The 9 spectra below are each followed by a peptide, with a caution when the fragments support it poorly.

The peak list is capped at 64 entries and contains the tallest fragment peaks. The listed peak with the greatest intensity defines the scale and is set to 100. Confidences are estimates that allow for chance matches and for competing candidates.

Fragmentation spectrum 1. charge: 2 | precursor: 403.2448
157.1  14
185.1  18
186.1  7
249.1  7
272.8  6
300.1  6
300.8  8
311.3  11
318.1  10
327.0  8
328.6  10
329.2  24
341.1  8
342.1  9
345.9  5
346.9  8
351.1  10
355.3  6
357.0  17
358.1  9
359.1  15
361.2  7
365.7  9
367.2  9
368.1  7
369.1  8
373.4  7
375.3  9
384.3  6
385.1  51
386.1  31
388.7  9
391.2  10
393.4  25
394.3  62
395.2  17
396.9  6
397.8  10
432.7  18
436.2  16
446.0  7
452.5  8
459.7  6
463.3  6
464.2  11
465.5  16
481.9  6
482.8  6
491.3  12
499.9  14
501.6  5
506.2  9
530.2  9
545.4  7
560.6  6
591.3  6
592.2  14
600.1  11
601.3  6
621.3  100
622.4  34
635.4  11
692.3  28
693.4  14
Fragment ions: 359.1 is y3 +IVK, 506.2 is y4 +F, 621.3 is y5 +D, 311.3 is y5++, 692.3 is y6 +A, 346.9 is y6++, 185.1 is b2 +LA, 300.1 is b3 +D, 341.1 is y3-H2O, 157.1 is a2, 394.3 is p-H2O++, 622.4 is y5 M+1, 693.4 is y6 M+1
Sequence: LADFIVK, probability 0.60

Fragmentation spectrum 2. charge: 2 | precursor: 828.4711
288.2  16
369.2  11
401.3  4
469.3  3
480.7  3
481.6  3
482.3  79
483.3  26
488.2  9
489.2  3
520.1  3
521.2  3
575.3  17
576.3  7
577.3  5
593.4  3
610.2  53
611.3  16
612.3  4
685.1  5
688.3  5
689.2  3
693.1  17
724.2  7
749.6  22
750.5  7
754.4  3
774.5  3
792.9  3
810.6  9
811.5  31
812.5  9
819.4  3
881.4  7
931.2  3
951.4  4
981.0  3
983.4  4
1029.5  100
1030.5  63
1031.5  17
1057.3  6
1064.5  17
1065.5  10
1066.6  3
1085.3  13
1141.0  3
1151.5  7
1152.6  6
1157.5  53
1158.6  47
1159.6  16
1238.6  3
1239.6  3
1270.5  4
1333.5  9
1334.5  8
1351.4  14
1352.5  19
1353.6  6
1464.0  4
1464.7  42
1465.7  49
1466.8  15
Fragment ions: none
Sequence: no peptide assigned

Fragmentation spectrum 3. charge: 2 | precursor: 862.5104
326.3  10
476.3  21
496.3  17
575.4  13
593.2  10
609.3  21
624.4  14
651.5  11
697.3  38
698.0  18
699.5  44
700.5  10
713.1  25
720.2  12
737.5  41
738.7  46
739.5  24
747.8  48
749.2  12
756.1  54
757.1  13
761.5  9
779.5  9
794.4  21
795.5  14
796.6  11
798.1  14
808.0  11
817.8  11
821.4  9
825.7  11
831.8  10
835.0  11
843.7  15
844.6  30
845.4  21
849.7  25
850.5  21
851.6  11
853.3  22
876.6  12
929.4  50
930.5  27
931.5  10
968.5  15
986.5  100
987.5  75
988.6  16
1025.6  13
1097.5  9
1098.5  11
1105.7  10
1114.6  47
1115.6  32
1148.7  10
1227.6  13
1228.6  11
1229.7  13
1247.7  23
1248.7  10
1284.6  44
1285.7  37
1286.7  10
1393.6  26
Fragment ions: 476.3 is y4, 761.5 is y7 +SVV, 929.4 is y9 +PA, 986.5 is y10 +G, 1114.6 is y11 +Q, 1227.6 is y12 +L, 1284.6 is y13 +G, 699.5 is y14++ +I, 756.1 is y15++ +L, 326.3 is b3 +VLL, 496.3 is b5 +IG, 609.3 is b6 +L, 737.5 is b7 +Q, 794.4 is b8 +G, 1148.7 is b12, 1247.7 is b13 +V, 968.5 is y10-H2O, 1097.5 is y11-NH3, 1229.7 is b13-H2O, 795.5 is b8 M+1, 930.5 is y9 M+1, 987.5 is y10 M+1, 1115.6 is y11 M+1, 1228.6 is y12 M+1, 1248.7 is b13 M+1, 1285.7 is y13 M+1
Sequence: VLLIGLQGPASVVSVDR via the M+1 peak, probability 0.90
Bonds covered: 10 of 16

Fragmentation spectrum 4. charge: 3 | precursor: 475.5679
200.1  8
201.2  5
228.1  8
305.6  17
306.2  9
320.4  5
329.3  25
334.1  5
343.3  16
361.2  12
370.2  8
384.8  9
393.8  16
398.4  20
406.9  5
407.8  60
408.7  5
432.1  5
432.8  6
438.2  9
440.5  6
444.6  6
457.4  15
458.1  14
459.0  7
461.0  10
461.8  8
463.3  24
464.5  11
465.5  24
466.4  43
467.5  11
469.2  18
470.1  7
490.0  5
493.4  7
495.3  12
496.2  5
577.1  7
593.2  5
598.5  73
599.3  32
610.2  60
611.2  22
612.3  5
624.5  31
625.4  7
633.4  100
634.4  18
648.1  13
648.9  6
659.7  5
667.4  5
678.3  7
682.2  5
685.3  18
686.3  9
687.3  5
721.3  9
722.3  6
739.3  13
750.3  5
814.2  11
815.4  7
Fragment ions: none
Sequence: no peptide assigned

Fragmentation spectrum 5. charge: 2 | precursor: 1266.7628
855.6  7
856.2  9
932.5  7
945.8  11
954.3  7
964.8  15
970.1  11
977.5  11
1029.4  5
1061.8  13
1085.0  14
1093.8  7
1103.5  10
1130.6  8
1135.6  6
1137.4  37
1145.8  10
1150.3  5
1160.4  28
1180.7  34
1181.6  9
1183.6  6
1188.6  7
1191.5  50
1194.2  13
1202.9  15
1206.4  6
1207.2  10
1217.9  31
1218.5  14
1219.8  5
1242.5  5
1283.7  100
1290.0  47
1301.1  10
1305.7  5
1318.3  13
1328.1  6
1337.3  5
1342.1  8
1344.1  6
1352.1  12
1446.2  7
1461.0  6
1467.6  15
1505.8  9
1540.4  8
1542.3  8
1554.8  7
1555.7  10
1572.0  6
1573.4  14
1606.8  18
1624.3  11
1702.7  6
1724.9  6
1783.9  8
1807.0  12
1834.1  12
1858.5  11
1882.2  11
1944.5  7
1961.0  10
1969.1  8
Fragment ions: none
Sequence: not identified

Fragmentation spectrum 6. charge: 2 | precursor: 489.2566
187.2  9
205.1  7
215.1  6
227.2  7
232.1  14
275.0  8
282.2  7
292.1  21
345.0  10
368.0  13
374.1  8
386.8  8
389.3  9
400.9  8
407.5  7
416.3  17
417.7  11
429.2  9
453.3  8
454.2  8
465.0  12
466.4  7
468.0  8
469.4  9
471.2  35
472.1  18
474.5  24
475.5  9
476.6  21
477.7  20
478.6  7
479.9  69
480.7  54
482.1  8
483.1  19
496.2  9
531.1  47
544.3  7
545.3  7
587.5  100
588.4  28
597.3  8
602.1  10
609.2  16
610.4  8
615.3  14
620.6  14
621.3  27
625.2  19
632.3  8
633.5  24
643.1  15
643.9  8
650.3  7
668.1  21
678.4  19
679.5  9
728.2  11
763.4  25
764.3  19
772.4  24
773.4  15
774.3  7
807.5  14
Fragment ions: 232.1 is y2 +GR, 416.3 is y4 +AL, 531.1 is y5 +D, 678.4 is y6 +F, 389.3 is y7++ +V, 633.5 is b6, 215.1 is y2-NH3, 282.2 is b3-H2O, 429.2 is b4-H2O, 544.3 is b5-H2O, 615.3 is b6-H2O, 479.9 is p-H2O++, 679.5 is y6 M+1
Sequence: EAVFDALGR, probability 0.98
Bonds covered: 6 of 8
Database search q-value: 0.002

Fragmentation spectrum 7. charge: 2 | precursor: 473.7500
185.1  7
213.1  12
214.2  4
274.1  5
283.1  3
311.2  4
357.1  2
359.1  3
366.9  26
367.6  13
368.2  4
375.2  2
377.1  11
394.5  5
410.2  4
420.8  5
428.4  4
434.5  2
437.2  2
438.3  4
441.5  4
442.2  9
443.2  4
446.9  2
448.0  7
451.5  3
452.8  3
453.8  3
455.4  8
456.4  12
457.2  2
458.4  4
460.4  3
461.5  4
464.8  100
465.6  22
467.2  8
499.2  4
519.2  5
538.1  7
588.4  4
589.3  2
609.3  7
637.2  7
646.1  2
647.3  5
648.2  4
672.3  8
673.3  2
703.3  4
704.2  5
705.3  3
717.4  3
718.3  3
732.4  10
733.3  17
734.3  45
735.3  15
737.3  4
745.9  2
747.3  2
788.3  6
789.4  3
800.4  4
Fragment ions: none
Sequence: unknown

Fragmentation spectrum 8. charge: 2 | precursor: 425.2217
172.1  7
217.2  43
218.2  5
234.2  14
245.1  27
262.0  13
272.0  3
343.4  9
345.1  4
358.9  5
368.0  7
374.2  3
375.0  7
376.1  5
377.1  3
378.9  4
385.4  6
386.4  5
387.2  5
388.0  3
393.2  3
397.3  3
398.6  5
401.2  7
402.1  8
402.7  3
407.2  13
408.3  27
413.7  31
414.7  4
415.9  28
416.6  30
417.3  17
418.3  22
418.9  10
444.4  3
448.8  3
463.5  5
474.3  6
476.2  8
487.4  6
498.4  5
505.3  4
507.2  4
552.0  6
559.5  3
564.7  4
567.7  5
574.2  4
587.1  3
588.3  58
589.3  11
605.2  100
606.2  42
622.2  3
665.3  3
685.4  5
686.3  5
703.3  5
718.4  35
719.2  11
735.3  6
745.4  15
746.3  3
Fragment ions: none
Sequence: unknown

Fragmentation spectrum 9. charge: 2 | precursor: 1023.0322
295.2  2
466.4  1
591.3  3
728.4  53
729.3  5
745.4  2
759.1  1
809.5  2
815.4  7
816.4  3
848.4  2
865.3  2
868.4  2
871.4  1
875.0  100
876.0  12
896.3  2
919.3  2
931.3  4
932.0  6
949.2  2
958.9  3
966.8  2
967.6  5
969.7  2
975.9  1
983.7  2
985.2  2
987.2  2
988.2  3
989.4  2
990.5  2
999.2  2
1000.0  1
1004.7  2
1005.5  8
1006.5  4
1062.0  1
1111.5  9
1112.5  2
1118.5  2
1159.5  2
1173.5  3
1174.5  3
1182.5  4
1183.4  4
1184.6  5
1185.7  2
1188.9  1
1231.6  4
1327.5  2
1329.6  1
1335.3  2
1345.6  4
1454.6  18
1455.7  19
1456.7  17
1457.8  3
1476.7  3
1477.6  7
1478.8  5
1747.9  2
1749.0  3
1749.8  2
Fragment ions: none
Sequence: no confident match

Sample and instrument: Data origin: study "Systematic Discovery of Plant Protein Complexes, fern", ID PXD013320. Species of origin: Ceratopteris richardii. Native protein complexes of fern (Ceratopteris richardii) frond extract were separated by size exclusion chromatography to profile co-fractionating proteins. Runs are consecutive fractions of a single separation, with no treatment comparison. Frozen fronds powdered, extracted in Tris/NaCl/NP40 buffer, fractionated by SEC (BioSep SEC-s4000), SP3 bead digestion with trypsin, C18 desalting, Orbitrap Fusion data-dependent CID, 75 min gradient. Protease used: trypsin. The instrument used was Orbitrap Fusion. Fragment m/z values are accurate only to about 0.5.